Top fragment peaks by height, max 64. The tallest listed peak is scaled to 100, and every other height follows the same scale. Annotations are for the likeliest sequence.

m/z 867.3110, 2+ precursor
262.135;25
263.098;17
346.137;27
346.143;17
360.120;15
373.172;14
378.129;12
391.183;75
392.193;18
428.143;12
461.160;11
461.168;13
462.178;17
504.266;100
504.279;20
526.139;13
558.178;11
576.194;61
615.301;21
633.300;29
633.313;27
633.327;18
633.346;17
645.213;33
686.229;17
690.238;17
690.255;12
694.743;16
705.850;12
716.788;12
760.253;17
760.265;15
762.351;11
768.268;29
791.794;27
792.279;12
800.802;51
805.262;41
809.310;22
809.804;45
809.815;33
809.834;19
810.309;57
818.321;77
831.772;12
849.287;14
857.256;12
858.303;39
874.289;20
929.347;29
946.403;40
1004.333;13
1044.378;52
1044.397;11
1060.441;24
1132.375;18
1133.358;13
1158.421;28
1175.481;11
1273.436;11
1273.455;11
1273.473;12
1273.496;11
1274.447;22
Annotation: y3 (391.183) | y4 (504.266) | y5 (633.313) | y6 (762.351) | y7 (929.347) | y8 (1044.378) | y9 (1158.421) | y10 (1273.455) | y11 2+ (694.743) | y12 2+ (768.268) | b3 (346.137) | b4 (461.168) | b5 (576.194) | b6 (690.238) | b7 (805.262) | y3-H2O (373.172) | y5-H2O (615.301) | y8-H3PO4 (946.403) | y9-H3PO4 (1060.441) | y10-H3PO4 (1175.481) | y11-NH3 2+ (686.229) | b5-H2O (558.178) | b8-H3PO4 (874.289) | b10-H3PO4 (1132.375) | precursor-H3PO4 2+ (818.321) | precursor-H2O 2+ (858.303) | internal FDD (378.129)
Best hit: [Gln->pyro-Glu]-QSFDDNDS[Phospho]EELEDK
How sure: confident, 99%
Share of listed intensity explained: 54%
Cleavages seen: 10 of 13
Neutral mass: 1732.607 Da
Order not shown by the fragments: Q1-S2, E12-K14

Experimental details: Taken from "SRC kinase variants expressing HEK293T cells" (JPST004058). Species of origin: Homo sapiens. Conditions of this sample: strain: HEK293T; material: cell lysate; extract: TiO2 phosphopeptide enrichment; genotype: GFP only (control). The proteins had been digested by trypsin.